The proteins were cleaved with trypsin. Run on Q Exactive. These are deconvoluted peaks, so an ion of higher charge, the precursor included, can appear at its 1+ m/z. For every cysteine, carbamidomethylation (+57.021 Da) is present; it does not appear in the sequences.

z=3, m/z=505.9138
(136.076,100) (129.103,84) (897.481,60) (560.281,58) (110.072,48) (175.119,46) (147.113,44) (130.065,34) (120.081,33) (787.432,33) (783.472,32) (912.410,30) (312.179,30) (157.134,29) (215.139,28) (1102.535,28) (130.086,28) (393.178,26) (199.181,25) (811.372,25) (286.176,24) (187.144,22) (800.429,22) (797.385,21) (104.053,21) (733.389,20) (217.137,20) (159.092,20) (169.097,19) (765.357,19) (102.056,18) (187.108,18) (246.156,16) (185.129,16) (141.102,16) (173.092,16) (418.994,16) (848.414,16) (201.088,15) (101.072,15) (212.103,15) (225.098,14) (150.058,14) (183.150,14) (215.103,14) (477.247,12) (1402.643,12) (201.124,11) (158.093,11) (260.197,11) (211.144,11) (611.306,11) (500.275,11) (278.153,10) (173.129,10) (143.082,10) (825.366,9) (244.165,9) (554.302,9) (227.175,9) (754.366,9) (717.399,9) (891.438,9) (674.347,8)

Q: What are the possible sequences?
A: LADNPNHAEYLMK, 99%

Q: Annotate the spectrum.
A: y1 (147.113) | y2 (278.153) | y4 (554.302) | y7 (891.438) | y9 (1102.535) | y12 (1402.643) | b2 (185.129) | y1-18 (129.103) | y1-17 (130.086) | a2 (157.134) | imm. E (102.056) | imm. M (104.053) | imm. H (110.072) | imm. Y (136.076)

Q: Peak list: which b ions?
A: b2.

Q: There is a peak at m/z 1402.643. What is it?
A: m/z 1402.643: y12, the last 12 residues (ADNPNHAEYLMK), charge 1+.

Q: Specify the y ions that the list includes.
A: y1, y2, y4, y7, y9 and y12.

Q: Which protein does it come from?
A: ABC transporter, putative (Tb08.26A17.190, Q57XF1), residues 805 to 817.